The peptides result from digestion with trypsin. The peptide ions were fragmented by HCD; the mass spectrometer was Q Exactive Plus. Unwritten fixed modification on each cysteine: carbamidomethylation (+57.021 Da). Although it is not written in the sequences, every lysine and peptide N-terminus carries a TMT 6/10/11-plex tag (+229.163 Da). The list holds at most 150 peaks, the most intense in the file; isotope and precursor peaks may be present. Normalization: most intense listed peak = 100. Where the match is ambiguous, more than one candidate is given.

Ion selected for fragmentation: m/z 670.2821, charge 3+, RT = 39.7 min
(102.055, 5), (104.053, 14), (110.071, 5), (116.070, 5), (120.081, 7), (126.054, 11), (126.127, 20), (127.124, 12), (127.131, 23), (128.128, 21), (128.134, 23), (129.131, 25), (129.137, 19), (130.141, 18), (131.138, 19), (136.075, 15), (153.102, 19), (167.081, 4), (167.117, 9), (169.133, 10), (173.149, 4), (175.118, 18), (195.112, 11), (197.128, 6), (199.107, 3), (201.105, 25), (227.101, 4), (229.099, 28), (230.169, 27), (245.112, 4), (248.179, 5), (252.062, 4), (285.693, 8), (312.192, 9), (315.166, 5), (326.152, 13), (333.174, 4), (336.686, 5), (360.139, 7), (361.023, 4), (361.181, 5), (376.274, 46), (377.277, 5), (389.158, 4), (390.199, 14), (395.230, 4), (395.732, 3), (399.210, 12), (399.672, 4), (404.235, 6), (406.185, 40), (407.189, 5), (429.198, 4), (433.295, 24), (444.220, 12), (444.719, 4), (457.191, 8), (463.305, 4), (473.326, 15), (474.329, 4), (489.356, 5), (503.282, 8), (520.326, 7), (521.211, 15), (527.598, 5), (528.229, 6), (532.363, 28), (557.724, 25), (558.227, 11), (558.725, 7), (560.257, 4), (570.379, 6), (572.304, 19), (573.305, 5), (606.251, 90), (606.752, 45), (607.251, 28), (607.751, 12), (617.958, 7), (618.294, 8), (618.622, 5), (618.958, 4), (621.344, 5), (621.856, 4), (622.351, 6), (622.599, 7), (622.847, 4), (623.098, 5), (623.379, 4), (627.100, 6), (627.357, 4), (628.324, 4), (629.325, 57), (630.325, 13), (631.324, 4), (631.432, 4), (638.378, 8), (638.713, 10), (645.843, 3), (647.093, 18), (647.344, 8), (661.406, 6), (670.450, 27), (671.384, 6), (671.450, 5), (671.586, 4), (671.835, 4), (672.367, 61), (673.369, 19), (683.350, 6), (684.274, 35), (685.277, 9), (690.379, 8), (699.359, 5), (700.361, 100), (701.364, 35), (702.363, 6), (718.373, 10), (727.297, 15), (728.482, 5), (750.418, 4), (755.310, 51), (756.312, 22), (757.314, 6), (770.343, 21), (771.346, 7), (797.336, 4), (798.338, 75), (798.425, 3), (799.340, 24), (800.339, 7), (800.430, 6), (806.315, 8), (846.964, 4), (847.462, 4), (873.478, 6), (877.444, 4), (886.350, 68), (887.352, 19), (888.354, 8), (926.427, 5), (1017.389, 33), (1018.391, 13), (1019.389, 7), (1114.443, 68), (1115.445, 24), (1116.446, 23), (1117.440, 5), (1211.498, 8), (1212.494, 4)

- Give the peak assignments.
  175.12 is y1+, 406.19 is y3+, 521.21 is y4+, 684.27 is y5+, 755.31 is y6+, 886.35 is y7+, 1017.39 is y8+, 1114.44 is y9+, 557.72 is y9++, 1211.50 is y10+, 606.25 is y10++, 390.20 is b1+, 503.28 is b2+, 727.30 is b4+, 798.34 is b5+, 389.16 is y3-NH3+, 572.30 is b3-H3PO4+, 629.33 is b4-H3PO4+, 700.36 is b5-H3PO4+, 770.34 is a5+, 167.12 is internal PP-CO, 195.11 is internal PP, 201.11 is internal PM-CO, 229.10 is internal PM, 326.15 is internal PPM, 360.14 is internal PMM, 457.19 is internal PPMM, 528.23 is internal PPMMA, 104.05 is immonium M, 136.08 is immonium Y, 230.17 is whole tag, 126.13 is tag reporter, 127.12 is tag reporter, 127.13 is tag reporter, 128.13 is tag reporter, 128.13 is tag reporter, 129.13 is tag reporter, 129.14 is tag reporter, 130.14 is tag reporter, 131.14 is tag reporter, 407.19 is y3+ M+1, 558.23 is y9++ M+1, 558.73 is y9++ M+2, 573.31 is b3-H3PO4+ M+1, 606.75 is y10++ M+1, 607.25 is y10++ M+2, 607.75 is y10++ M+3, 630.33 is b4-H3PO4+ M+1, 631.32 is b4-H3PO4+ M+2, 685.28 is y5+ M+1, 701.36 is b5-H3PO4+ M+1, 702.36 is b5-H3PO4+ M+2, 756.31 is y6+ M+1, 757.31 is y6+ M+2, 771.35 is a5+ M+1, 799.34 is b5+ M+1, 800.34 is b5+ M+2, 887.35 is y7+ M+1, 888.35 is y7+ M+2, 1018.39 is y8+ M+1, 1019.39 is y8+ M+2, 1115.45 is y9+ M+1, 1116.45 is y9+ M+2, 1117.44 is y9+ M+3, 1212.49 is y10+ M+1

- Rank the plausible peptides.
  CLS(+79.97)GAPPMMAYDCAR
Estimated confidence: firm
Alternative assignments: nothing close

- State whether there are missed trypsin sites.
  No missed sites.